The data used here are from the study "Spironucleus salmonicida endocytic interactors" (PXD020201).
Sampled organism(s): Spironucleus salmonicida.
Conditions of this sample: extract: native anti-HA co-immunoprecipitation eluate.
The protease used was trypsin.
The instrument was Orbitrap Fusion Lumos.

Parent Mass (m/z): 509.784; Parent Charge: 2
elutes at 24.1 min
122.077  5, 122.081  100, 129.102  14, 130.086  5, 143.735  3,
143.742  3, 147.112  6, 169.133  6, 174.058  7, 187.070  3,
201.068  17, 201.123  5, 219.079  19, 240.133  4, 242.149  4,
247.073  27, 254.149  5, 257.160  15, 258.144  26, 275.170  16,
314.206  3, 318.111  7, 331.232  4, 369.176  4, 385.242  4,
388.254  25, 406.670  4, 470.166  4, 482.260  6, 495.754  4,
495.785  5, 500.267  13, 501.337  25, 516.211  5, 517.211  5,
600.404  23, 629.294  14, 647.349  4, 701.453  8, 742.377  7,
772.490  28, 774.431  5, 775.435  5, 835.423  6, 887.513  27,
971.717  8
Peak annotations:
* 147.112 = y1 +K
* 275.170 = y2 +Q
* 388.254 = y3 +L
* 501.337 = y4 +I
* 600.404 = y5 +V
* 701.453 = y6 +T
* 772.490 = y7 +A
* 887.513 = y8 +D
* 247.073 = b2 +MD
* 318.111 = b3 +A
* 129.102 = y1-H2O
* 130.086 = y1-NH3
* 257.160 = y2-H2O
* 258.144 = y2-NH3
* 219.079 = a2
* 187.070 = DA internal
* 201.123 = TV internal
* 242.149 = LQ internal
* 314.206 = TVI internal
* 385.242 = ATVI internal
Possible peptides:
  MDATVILQK: 99%
Modifications: none
Formula: C44H79N11O14S
Calculated monoisotopic mass: 1017.5529 Da
Bond coverage: 8 of 8
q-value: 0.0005
From protein: Kinase (SS50377_18486, V6LCH9)
Measured neutral mass: 1017.553 Da
Order not shown by the fragments: none